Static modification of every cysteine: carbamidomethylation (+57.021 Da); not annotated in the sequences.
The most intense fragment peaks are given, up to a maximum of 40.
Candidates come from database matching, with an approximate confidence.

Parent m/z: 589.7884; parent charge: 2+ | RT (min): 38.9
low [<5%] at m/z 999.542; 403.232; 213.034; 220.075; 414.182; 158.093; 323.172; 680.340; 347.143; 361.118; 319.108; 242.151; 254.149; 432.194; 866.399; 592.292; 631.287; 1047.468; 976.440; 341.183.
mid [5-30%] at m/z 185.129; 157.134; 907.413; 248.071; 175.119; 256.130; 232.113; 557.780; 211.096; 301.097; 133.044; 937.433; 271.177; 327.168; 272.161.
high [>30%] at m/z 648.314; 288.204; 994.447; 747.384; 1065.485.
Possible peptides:
1) IASCVGGMDIR (very strong, 99%)
Formula: C47H83N15O16S2 | Calculated monoisotopic mass: 1177.5584 Da | Share of listed intensity explained: 88% | Bonds covered: 8 of 10 | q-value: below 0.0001 | Measured neutral mass: 1177.562 Da | Order not shown by the fragments: G6-M8
Ions assigned: 175.12 = y1 +R, 288.20 = y2 +I, 403.23 = y3 +D, 648.31 = y6 +GGM, 747.38 = y7 +V, 907.41 = y8 +C, 994.45 = y9 +S, 1065.49 = y10 +A, 185.13 = b2 +IA, 272.16 = b3 +S, 432.19 = b4 +C, 158.09 = y1-NH3, 271.18 = y2-NH3, 631.29 = y6-NH3, 976.44 = y9-H2O, 1047.47 = y10-H2O, 254.15 = b3-H2O, 414.18 = b4-H2O, 157.13 = a2, 220.08 = internal SC-CO, 248.07 = internal SC, 301.10 = internal ASC-H2O, 319.11 = internal ASC, 361.12 = internal GGMD, 133.04 = C(cam) immonium

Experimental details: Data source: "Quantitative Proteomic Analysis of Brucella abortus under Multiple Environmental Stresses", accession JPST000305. Sample organism: Brucella abortus. Sample conditions: strain: 104-M; material: cells. Cleaved with trypsin. Data were collected on Q Exactive.